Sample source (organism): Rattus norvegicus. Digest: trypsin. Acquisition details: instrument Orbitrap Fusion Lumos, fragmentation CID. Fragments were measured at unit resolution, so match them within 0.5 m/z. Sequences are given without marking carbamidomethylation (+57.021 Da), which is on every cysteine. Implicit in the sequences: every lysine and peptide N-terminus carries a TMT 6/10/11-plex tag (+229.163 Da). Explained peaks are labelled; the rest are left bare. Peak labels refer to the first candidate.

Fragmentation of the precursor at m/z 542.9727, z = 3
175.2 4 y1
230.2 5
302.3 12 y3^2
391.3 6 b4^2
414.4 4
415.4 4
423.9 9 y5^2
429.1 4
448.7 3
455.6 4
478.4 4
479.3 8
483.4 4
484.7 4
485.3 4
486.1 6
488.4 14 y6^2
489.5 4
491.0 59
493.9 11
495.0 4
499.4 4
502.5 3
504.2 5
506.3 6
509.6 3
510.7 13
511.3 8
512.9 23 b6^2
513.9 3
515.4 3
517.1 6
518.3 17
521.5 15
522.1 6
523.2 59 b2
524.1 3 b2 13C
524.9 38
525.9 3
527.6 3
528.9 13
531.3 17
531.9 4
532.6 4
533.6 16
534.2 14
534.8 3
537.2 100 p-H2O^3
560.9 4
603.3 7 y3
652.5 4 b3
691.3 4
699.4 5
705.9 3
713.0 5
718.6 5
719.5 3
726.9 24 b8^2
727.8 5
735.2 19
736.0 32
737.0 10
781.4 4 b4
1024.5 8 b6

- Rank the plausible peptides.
  HREEQDKAR
Match probability: 99%
Alternative assignments: none

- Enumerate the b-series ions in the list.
  b2, b3, b4, b6 and b8.

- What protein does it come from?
  Cyclin-dependent kinase 11B (Cdk11b, D4A3G2), residues 137 to 145.

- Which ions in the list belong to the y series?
  y1, y3, y5 and y6.

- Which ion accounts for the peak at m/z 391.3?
  Assignment for m/z 391.3: b4^2, i.e. the first 4 residues (HREE), charge 2+.